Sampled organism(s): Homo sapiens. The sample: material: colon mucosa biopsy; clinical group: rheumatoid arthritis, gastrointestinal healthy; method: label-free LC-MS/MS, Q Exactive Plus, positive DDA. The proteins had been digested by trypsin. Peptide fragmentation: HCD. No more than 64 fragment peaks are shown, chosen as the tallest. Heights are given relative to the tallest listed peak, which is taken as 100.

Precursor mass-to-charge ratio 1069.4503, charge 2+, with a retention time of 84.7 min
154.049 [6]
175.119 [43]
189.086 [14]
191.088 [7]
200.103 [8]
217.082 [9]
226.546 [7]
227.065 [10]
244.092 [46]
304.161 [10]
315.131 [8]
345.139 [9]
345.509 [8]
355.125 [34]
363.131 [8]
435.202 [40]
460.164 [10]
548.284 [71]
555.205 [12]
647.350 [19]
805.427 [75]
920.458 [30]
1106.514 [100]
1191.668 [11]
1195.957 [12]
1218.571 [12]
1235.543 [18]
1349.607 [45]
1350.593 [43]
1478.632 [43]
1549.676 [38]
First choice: SEQDQAENEGEDSAVLMER isolated at M+1 - 90%
Modified residues: none | Molecular formula: C83H133N25O39S | Monoisotopic mass: 2135.8913 Da | Explained intensity: 79% | Backbone bonds with an ion: 15 of 18 | Order not shown by the fragments: S1-E2, G10-E11, S13-A14
Annotated peaks: 175.12 (y1 +R), 304.16 (y2 +E), 435.20 (y3 +M), 548.28 (y4 +L), 647.35 (y5 +V), 805.43 (y7 +SA), 920.46 (y8 +D), 1106.51 (y10 +GE), 1235.54 (y11 +E), 1349.61 (y12 +N), 1478.63 (y13 +E), 1549.68 (y14 +A), 217.08 (b2 +SE), 345.14 (b3 +Q), 460.16 (b4 +D), 189.09 (a2), 200.10 (internal-QA), 244.09 (internal-QD), 315.13 (internal-DQA)